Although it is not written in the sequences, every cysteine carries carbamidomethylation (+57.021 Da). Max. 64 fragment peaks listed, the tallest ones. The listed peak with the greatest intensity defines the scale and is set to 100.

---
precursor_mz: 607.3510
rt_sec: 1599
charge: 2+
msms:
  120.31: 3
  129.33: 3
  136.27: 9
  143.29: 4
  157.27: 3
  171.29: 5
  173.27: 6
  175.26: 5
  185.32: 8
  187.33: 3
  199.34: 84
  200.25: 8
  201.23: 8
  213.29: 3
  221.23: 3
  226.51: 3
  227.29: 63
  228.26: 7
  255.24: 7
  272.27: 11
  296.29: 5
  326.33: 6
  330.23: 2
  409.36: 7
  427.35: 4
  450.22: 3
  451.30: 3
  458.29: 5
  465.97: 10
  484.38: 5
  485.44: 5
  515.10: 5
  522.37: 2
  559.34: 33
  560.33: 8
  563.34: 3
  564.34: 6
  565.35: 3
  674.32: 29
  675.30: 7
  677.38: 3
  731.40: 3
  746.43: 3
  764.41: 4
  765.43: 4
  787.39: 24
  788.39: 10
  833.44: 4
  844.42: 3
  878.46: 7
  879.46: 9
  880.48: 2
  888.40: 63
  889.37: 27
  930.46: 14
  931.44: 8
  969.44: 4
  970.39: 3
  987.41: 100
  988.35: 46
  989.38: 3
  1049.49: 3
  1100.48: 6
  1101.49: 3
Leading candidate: IIVTIDTWPR (99%)
Modifications: none | Elemental formula: C57H92N14O15 | Monoisotopic mass: 1212.6867 Da | Explained intensity: 73% | Backbone bonds with an ion: 9 of 9 | Order not shown by the fragments: none
Explained peaks:
175.26: y1 +R
272.27: y2 +P
458.29: y3 +W
559.34: y4 +T
674.32: y5 +D
787.39: y6 +I
888.40: y7 +T
987.41: y8 +V
1100.48: y9 +I
227.29: b2 +II
326.33: b3 +V
427.35: b4 +T
969.44: y8-H2O
409.36: b4-H2O
522.37: b5-H2O
199.34: a2
560.33: y4+i
675.30: y5+i
788.39: y6+i
889.37: y7+i
988.35: y8+i
1101.49: y9+i

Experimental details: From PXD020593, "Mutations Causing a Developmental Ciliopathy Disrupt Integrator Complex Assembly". The study's record names Drosophila melanogaster and Homo sapiens. The peptides result from digestion with trypsin. The instrument used was Orbitrap Fusion. Low-resolution MS/MS; allow 0.5 m/z on fragment masses.